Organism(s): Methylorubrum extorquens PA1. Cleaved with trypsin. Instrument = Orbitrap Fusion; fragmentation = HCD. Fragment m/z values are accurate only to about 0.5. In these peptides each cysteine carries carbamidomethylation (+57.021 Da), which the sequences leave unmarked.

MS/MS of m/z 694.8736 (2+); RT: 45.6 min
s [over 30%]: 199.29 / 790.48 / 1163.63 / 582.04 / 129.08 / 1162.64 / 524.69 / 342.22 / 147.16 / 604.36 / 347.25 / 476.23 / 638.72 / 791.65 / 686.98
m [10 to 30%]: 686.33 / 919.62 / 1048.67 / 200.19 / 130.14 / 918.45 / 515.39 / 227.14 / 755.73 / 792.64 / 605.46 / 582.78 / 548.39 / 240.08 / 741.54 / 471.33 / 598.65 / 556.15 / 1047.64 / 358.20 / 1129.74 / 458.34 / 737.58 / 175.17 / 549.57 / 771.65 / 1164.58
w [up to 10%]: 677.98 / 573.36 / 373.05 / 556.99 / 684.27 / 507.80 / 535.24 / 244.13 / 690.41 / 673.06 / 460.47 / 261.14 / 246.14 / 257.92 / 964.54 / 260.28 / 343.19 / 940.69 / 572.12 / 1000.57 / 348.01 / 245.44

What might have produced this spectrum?
LIDEKWQESLK
Confidence: confident, 99%
Next best: none in contention

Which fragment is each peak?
[(199.29, "a2"), (790.48, "y6"), (582.04, "y9 2+"), (129.08, "y1-H2O"), (1162.64, "y9"), (524.69, "y8 2+"), (342.22, "b3"), (147.16, "y1"), (604.36, "y5"), (347.25, "y3"), (476.23, "y4"), (638.72, "y10 2+"), (791.65, "y6 iso1"), (918.45, "y7"), (227.14, "b2"), (605.46, "y5 iso1"), (471.33, "b4"), (1047.64, "y8"), (1129.74, "b9"), (458.34, "y4-H2O"), (260.28, "y2")]

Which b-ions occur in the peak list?
b2, b3, b4 and b9.